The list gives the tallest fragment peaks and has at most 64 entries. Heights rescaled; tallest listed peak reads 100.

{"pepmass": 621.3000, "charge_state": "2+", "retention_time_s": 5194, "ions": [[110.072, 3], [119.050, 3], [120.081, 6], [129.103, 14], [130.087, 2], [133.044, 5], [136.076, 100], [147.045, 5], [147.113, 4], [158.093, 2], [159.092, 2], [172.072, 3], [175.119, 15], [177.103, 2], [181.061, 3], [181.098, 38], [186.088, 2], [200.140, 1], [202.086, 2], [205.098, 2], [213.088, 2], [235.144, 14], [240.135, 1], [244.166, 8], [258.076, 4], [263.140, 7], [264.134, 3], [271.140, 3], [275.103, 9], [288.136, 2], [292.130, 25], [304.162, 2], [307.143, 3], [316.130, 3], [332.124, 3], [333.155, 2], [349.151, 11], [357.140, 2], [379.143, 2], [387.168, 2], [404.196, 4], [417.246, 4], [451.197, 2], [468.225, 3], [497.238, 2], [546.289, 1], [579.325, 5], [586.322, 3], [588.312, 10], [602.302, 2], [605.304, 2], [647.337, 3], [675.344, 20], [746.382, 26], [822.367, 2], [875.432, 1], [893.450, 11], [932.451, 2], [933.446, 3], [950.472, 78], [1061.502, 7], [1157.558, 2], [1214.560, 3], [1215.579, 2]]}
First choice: YQGFASGNLER [very strong]
Calculated mass: 1240.5836 Da
Source protein: Aspartate aminotransferase, cytoplasmic (GOT1, P17174)
Residues: 226-236
Neutral mass: 1240.585 Da
Assigned peaks:
| m/z | ion |
|---|---|
| 120.081 | F immonium |
| 136.076 | Y immonium |
| 158.093 | y1-NH3 |
| 172.072 | GN internal |
| 175.119 | y1 |
| 177.103 | GF-CO internal |
| 186.088 | QG internal |
| 205.098 | GF internal |
| 264.134 | a2 |
| 275.103 | b2-NH3 |
| 292.130 | b2 |
| 304.162 | y2 |
| 332.124 | b3-NH3 |
| 333.155 | QGF internal |
| 349.151 | b3 |
| 404.196 | QGFA internal |
| 417.246 | y3 |
| 588.312 | y5 |
| 675.344 | y6 |
| 746.382 | y7 |
| 875.432 | y8-H2O |
| 893.450 | y8 |
| 933.446 | y9-NH3 |
| 950.472 | y9 |
| 1061.502 | y10-NH3 |

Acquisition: In terms of species, the sample is from Homo sapiens. Sample details: strain: HEK293T; material: cells; method: Q Exactive, data-dependent MS/MS. Fragmentation mode: HCD.